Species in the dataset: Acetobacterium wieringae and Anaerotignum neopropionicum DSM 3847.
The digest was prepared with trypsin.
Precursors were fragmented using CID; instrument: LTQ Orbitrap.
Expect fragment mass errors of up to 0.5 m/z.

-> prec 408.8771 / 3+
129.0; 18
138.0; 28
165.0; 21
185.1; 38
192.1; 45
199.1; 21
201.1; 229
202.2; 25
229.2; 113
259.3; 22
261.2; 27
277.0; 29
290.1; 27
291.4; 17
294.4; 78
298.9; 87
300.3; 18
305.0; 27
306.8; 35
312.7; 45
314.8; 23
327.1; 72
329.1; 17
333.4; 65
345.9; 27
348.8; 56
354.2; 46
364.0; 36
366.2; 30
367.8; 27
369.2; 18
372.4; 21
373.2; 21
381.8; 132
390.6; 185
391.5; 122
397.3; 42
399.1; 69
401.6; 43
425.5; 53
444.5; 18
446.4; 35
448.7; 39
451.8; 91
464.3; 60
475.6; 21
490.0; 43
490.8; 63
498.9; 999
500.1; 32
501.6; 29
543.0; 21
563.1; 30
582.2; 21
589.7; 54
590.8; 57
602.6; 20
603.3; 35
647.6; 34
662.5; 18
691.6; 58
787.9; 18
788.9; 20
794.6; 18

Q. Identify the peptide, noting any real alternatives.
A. DIAHPINMGTR, 0.95

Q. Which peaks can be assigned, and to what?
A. {"498.9": "y9 2+", "201.1": "a2", "229.2": "b2", "333.4": "y3", "464.3": "y4", "691.6": "y6", "446.4": "y4-H2O"}